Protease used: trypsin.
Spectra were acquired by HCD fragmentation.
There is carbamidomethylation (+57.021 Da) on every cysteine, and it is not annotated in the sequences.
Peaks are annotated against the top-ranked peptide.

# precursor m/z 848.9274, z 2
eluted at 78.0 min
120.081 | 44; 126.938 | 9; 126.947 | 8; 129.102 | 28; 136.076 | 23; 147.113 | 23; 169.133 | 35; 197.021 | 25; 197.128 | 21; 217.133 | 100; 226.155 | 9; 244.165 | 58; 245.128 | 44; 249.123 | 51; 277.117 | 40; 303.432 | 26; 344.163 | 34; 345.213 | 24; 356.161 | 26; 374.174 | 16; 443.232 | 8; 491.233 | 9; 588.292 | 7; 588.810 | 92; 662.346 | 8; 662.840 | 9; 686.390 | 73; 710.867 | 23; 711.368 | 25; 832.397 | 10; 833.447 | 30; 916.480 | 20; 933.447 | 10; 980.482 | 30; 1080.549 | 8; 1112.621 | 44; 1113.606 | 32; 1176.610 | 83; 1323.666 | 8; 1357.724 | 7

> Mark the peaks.
* 120.081 = Imm-F
* 129.102 = y1-H2O
* 147.113 = y1
* 169.133 = internal PV-CO
* 197.128 = internal PV
* 217.133 = internal FP-CO
* 226.155 = y2-H2O
* 244.165 = y2
* 245.128 = internal FP
* 249.123 = a2
* 277.117 = b2
* 344.163 = internal PVM(ox)
* 345.213 = y3
* 356.161 = b3-H2O
* 374.174 = b3
* 491.233 = internal FPVM(ox)
* 588.810 = y10²⁺
* 662.346 = y11²⁺
* 686.390 = y6
* 710.867 = y12²⁺
* 711.368 = y12²⁺ M+1
* 833.447 = y7
* 980.482 = y8
* 1176.610 = y10
* 1323.666 = y11

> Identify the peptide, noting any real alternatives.
#1 EFPFPVM(ox)FPPFTPK: 99%

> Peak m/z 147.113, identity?
It is y1 at m/z 147.113: the last residue (K), charge 1+.